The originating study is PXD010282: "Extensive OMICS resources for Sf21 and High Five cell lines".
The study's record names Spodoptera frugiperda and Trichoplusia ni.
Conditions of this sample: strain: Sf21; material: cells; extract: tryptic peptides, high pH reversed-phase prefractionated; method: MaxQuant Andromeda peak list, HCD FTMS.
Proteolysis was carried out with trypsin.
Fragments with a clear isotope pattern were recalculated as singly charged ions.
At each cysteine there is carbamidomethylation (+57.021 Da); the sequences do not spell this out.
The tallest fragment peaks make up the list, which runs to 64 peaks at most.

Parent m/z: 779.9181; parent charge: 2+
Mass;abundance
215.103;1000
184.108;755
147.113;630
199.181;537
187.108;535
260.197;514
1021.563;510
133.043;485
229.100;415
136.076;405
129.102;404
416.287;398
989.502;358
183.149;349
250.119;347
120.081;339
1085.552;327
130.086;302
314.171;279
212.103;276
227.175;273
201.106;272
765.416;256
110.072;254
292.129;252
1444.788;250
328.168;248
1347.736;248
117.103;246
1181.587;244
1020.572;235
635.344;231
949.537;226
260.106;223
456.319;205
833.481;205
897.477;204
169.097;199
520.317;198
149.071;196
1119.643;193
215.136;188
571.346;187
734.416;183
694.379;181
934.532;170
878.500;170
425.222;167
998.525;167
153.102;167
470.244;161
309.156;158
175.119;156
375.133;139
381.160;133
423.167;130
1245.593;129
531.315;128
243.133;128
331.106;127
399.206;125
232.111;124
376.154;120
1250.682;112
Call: NPPMVAALAYDGVIK
Reliability: 99%
PTMs: none; Chemical formula: C71H115N17O20S; Calculated mass: 1557.8225 Da; Intensity explained: 40%; Bond coverage: 13 of 14; Source protein: Apoptotic protease-activating factor 1 (LOC118276327, A0A9R0EDU3); Location: 687-701; Protein's organism: Spodoptera frugiperda; Order not shown by the fragments: G12-V13
Peak annotations: y_1 = 147.11 | y_2 = 260.20 | y_4 = 416.29 | y_5 = 531.32 | y_6 = 694.38 | y_7 = 765.42 | y_8 = 878.50 | y_9 = 949.54 | y_10 = 1020.57 | y_11 = 1119.64 | y_12 = 1250.68 | y_13 = 1347.74 | y_14 = 1444.79 | b_2 = 212.10 | b_3 = 309.16 | y_1-H2O = 129.10 | y_1-NH3 = 130.09 | b_3-NH3 = 292.13 | b_4-NH3 = 423.17 | a_2 = 184.11 | int(PMV) = 328.17 | int(PMVA) = 399.21 | int(PPMV) = 425.22 | int(PMVAA) = 470.24 | imm. Y = 136.08